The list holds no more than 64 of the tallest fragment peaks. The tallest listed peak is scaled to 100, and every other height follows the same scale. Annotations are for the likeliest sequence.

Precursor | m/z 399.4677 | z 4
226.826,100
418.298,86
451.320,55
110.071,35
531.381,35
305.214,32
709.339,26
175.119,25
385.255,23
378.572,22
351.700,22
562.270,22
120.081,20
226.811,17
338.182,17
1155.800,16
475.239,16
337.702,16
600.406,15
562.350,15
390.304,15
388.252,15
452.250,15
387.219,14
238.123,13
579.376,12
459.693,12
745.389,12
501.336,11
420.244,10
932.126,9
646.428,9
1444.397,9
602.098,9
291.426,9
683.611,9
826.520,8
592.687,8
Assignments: {"175.119": "y1 +R", "338.182": "y2 +Y", "475.239": "y3 +H", "238.123": "y3++", "562.270": "y4 +S", "709.339": "y5 +F", "452.250": "b1 +[TMTpro]-M[Oxidation]", "351.700": "b3++ +LH", "387.219": "b4++ +A", "501.336": "b2-CH4SO", "110.071": "imm. H", "120.081": "imm. F", "305.214": "cleaved tag"}
Best match: [TMTpro]-M[Oxidation]LHALFSHYR
ID confidence: near certain, 99%
Other contenders: none
Calculated mass: 1593.8411 Da; Matched intensity: 33%; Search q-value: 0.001

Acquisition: Proteolytic enzyme: trypsin. Recorded on Orbitrap Fusion Lumos.